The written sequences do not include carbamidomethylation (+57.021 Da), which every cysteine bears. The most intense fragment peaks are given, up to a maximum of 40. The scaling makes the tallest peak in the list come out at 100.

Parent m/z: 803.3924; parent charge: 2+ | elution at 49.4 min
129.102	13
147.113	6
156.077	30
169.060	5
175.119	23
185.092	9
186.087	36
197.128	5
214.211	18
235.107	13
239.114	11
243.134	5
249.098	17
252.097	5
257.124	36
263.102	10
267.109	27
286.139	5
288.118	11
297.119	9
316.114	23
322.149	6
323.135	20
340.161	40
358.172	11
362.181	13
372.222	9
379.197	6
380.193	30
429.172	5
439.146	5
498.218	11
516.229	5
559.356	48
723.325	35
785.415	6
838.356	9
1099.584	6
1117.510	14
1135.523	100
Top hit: ANATIPSLDSSSEASR, fairly high
PTMs: none; Formula: C64H108N20O28; Precursor error: +3.8 ppm; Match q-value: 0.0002; Protein match: Ribonucleoside-diphosphate reductase large chain 1 (RNR1, P21524); Organism: Saccharomyces cerevisiae; Precursor neutral mass: 1604.770 Da; Cleavage: one end was not made by the enzyme; Residues whose order the peaks leave open: A1-N2, P6-L8, S10-S15
Peak annotations: 175.119 = y1 +R; 723.325 = y7; 838.356 = y8 +D; 1135.523 = y11 +PSL; 186.087 = b2 +AN; 257.124 = b3 +A; 358.172 = b4 +T; 1117.510 = y11-H2O; 169.060 = b2-NH3; 239.114 = b3-H2O; 340.161 = b4-H2O; 185.092 = int. PS; 288.118 = int. SEA

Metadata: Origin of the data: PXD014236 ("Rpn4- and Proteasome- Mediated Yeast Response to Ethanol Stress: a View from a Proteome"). Sample source (organism): Saccharomyces cerevisiae. Conditions of this sample: medium: YPD. Digestion protease: trypsin. Note that the instrument was Q Exactive HF.